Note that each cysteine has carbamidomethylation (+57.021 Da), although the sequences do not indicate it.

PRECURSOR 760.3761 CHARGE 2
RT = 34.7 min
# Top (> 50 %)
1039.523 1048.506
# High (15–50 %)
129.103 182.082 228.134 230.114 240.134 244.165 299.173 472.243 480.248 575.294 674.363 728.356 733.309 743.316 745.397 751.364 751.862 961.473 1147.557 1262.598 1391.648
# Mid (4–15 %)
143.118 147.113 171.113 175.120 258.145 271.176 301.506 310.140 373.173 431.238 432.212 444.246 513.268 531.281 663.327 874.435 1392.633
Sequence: KEDVSSEAVGASGQR
Conf.: 0.90
Formula: C60H102N20O26; Precursor mass error: +6.7 ppm; Bonds covered: 10 of 14; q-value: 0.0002; Source protein: E3 ubiquitin-protein ligase TRIM33 (TRIM33, F1P5H8); Residues: 234-248; Taxon: Gallus gallus; Order not fixed by the main ion series: G10-Q14
Marked peaks:
m/z 1048.51: y11
m/z 575.29: y6
m/z 299.17: internal AVGA
m/z 1262.60: y13
m/z 1391.65: y14
m/z 961.47: y10
m/z 745.40: y8
m/z 228.13: internal AVG
m/z 751.86: parent-NH3^2
m/z 240.13: b2-H2O
m/z 1147.56: y12
m/z 472.24: b4
m/z 674.36: y7
m/z 751.36: parent-H2O^2
m/z 444.25: a4
m/z 171.11: internal AV
m/z 373.17: b3
m/z 175.12: y1
m/z 258.15: b2
m/z 874.44: y9
m/z 143.12: internal AV-CO

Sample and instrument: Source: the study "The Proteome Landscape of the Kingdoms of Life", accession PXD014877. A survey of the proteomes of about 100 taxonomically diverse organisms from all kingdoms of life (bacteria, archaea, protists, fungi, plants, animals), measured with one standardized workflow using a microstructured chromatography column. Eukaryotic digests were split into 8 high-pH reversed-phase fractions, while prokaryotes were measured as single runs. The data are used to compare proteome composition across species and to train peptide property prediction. Recorded for this sample: organism: Gallus gallus; fraction: high-pH fraction 7. Digestion: trypsin. Setup: Q Exactive, HCD.